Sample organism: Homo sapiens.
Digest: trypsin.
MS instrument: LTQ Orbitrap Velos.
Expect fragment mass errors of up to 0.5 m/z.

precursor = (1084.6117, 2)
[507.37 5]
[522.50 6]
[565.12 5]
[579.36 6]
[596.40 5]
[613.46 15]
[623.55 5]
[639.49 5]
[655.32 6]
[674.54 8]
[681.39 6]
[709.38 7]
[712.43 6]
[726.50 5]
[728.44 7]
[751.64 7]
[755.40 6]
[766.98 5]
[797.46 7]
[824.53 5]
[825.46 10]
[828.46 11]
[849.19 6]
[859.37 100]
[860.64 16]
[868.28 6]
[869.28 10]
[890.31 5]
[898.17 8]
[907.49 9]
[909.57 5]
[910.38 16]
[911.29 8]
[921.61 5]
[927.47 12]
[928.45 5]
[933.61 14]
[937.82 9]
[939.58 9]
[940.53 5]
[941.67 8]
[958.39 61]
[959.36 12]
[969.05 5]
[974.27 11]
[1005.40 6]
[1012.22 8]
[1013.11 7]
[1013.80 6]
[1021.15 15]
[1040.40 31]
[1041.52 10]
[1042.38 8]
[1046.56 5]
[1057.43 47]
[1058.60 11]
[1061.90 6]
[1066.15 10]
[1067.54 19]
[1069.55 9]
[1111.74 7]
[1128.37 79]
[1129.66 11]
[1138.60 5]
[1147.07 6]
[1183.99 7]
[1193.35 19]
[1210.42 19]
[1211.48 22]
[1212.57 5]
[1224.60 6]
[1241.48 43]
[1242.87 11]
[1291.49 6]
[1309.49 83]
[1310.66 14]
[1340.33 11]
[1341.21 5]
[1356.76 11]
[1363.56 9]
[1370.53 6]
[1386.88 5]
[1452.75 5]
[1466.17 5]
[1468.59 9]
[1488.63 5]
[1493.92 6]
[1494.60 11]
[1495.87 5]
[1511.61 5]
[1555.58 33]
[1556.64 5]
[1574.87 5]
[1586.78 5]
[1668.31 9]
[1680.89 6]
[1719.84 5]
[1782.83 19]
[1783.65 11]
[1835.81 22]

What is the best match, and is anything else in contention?
GSKINISQVIAVVGQQNVEGK [secure, 99%]

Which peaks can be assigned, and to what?
828.46	b8
859.37	y8
910.38	b9-NH3
911.29	b9-NH3 iso1
927.47	b9
928.45	b9 iso1
939.58	y18-H2O++
958.39	y9
959.36	y9 iso1
1040.40	b10
1041.52	b10 iso1
1057.43	y10
1058.60	y10 iso1
1128.37	y11
1210.42	b12
1224.60	y12-NH3
1241.48	y12
1291.49	b13-H2O
1309.49	b13
1310.66	b13 iso1
1340.33	y13
1341.21	y13 iso1
1468.59	y14
1494.60	b15
1555.58	y15
1556.64	y15 iso1
1719.84	b17-NH3
1782.83	y17
1783.65	y17 iso1
1835.81	b18

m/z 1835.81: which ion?
That's b18 at m/z 1835.81, in other words the first 18 residues (GSKINISQVIAVVGQQNV), charge 1+.